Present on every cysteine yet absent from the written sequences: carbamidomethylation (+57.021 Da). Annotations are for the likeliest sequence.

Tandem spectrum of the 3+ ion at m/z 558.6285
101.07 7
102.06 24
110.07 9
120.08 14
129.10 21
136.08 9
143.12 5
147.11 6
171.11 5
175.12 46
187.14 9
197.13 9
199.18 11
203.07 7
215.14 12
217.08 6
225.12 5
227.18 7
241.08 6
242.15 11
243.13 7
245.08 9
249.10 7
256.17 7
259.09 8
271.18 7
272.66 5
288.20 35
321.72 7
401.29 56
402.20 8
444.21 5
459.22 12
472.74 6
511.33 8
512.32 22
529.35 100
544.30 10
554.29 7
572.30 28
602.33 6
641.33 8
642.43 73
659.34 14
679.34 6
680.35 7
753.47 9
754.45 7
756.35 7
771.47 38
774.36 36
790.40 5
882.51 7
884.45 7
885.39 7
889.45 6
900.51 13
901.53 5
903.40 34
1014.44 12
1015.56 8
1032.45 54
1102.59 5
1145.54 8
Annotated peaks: y(1) +R (175.12), y(2) +L (288.20), y(3) +L (401.29), y(4) +Q (529.35), y(5) +L (642.43), y(5) 2+ (321.72), y(6) +E (771.47), y(7) +E (900.51), b(4) (402.20), b(5) +G (459.22), b(6) +L (572.30), b(7) +S (659.34), b(8) +D (774.36), b(9) +E (903.40), b(10) +E (1032.45), b(11) +L (1145.54), y(2)-NH3 (271.18), y(4)-H2O (511.33), y(4)-NH3 (512.32), y(6)-H2O (753.47), y(6)-NH3 (754.45), y(7)-H2O (882.51), b(6)-H2O (554.29), b(7)-H2O (641.33), b(8)-H2O (756.35), b(9)-H2O (885.39), b(10)-H2O (1014.44), internal GL-CO (143.12), internal GL (171.11), internal LL-CO (199.18), internal SD (203.07), internal EL-CO (215.14), internal DE-CO (217.08), internal EL-H2O (225.12), internal LL (227.18), internal EE-H2O (241.08), internal LQ (242.15), internal EL (243.13), internal DE (245.08), internal EE (259.09), imm. Q (101.07), imm. E (102.06)
Proposed sequence: KTGDGLSDEELQLLR
How sure: confident
Theoretical neutral mass: 1672.8632 Da; Matched intensity: 82%; Backbone bonds with an ion: 11 of 14; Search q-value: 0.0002; Residues the ladder does not order: K1-D4

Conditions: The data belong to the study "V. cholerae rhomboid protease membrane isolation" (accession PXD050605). Origin (species): Vibrio cholerae O1 biovar El Tor str. N16961. Sample details: strain: N16961; material: membrane fraction; fraction: gel band 10. Protease for the digest: trypsin. Which instrument? Orbitrap Fusion Lumos.